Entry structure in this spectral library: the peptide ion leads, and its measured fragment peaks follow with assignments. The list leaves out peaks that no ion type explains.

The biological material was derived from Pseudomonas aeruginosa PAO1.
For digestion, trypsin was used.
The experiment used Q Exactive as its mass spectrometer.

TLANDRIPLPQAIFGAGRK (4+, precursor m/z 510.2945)
```text
  187.144 (100) (a2)
  635.361 (75) (y6)
  488.293 (41) (y5)
  522.800 (30) (y10^2)
  819.482 (28) (y8)
  226.118 (27) (int(PQ))
  748.445 (20) (y7)
  297.155 (17) (int(PQA))
  994.565 (17) (b9)
  215.139 (17) (b2)
  1044.589 (13) (y10)
  318.184 (11) (y6^2)
  784.425 (8) (b7)
  608.678 (8) (y17^3)
  947.534 (8) (y9)
  431.272 (6) (y4)
  410.240 (5) (y8^2)
  457.215 (5) (int(ANDR))
  618.335 (4) (y6-NH3)
  198.123 (4) (int(PQ-CO))
```
Confidence: 99%